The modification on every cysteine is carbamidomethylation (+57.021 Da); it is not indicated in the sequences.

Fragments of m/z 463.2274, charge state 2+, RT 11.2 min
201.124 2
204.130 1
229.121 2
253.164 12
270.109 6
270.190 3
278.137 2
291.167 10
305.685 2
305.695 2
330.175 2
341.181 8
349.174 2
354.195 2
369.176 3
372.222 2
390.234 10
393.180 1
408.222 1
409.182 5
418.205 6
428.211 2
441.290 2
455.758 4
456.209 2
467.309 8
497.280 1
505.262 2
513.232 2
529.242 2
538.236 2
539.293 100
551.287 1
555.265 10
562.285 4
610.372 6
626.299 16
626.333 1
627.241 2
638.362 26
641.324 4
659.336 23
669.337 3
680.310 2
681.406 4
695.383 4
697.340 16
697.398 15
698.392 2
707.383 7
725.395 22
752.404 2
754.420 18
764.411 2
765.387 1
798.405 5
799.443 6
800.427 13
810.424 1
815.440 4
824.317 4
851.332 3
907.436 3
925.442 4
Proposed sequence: DLAAHQDR (probable, 85%)
Chemical formula: C37H60N14O14
Precursor mass error: -1.2 ppm
Intensity explained: 14%
Bonds covered: 5 of 7
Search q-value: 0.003
Measured neutral mass: 924.440 Da
Residues the ladder does not order: Q6-R8
Matched peaks: 626.299: y5, 697.340: y6, 555.265: y4, 418.205: y3, 278.137: y4++, 538.236: y4-NH3, 229.121: b2, 680.310: y6-NH3, 201.124: a2, 349.174: y6++, 810.424: y7

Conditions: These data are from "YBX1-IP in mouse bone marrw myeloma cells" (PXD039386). Sample origin: Mus musculus. Conditions of this sample: material: bone marrow myeloma cells; treatment: immunoprecipitation with anti-YBX1 antibody; extract: YBX1 immunoprecipitate, in-gel trypsin digest. enzyme=trypsin. The instrument was Q Exactive HF, and the fragmentation method was CID.